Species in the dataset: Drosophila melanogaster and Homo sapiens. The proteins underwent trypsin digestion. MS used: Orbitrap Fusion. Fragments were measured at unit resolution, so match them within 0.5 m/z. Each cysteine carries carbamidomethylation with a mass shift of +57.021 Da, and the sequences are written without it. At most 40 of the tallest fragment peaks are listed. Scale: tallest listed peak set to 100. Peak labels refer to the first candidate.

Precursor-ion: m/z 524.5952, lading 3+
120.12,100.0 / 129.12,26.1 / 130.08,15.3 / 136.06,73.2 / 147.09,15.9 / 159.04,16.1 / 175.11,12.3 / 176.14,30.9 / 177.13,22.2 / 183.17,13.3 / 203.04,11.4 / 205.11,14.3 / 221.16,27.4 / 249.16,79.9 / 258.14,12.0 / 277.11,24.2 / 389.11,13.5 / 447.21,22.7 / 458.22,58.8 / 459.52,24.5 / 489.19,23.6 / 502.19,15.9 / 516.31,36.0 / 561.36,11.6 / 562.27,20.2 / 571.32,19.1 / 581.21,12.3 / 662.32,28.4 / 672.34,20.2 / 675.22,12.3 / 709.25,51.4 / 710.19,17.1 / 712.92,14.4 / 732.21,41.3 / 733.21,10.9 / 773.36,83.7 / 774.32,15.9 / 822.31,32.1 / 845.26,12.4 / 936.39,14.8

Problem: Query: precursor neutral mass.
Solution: A neutral mass of 1570.764 Da follows from (m/z − 1.00728) × 3.

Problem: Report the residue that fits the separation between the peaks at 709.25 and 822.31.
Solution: That is a gap of 113.06, so it matches leucine or isoleucine (L/I) (residue mass 113.08).

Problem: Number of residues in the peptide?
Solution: Peptide length = 14 residues.

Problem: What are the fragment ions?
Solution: y1+ at 147.09 | y4+ at 447.21 | y5+ at 562.27 | y6+ at 709.25 | y7+ at 822.31 | y10++ at 561.36 | y12++ at 662.32 | y13++ at 712.92 | b2+ at 249.16 | y1-H2O+ at 129.12 | a2+ at 221.16 | imm F at 120.12 | y6+ isotope at 710.19

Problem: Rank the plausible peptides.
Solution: FTSDADLIFDSGRK
Certainty: 0.99
Other contenders: none

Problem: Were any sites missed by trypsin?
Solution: The count is 1, after R13.

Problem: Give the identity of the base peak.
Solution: m/z 120.12 is imm F: the immonium ion of phenylalanine.

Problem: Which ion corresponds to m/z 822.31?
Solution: Peak at m/z 822.31, assigned y7+: the last 7 residues (IFDSGRK), charge 1+.

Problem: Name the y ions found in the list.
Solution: y1, y4, y5, y6, y7, y10, y12 and y13.